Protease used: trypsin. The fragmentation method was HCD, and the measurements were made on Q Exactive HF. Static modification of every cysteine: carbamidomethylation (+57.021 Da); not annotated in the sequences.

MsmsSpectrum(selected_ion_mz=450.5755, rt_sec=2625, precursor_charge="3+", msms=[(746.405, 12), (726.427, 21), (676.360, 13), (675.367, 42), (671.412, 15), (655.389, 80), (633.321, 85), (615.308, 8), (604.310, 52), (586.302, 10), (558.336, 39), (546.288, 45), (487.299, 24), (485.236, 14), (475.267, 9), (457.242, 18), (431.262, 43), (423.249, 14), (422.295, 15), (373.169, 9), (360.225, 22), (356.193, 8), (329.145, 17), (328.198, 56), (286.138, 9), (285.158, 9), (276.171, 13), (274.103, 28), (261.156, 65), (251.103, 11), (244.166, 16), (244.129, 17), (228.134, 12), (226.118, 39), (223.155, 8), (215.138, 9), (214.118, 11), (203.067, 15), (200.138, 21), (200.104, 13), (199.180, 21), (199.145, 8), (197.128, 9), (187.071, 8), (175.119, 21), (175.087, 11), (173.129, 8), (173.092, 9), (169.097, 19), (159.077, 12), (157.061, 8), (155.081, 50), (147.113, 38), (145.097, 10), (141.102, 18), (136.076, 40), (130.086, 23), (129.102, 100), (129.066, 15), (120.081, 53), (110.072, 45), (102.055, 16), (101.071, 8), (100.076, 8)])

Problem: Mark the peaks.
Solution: 147.113 y1 +K | 261.156 y2 +N | 360.225 y3 +V | 431.262 y4 +A | 546.288 y5 +D | 633.321 y6 +S | 746.405 y7 +L | 276.171 b2 +FK | 475.267 b5 +AGA | 604.310 b6 +E | 129.102 y1-H2O | 130.086 y1-NH3 | 244.129 y2-NH3 | 615.308 y6-H2O | 586.302 b6-H2O | 200.104 int AGA | 274.103 int SDA | 285.158 int AVN | 286.138 int DAV | 328.198 int KAGA | 329.145 int AGAE | 102.055 E immonium | 120.081 F immonium

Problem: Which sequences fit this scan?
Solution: FKAGAELSDAVNK
How sure: fairly high, 90%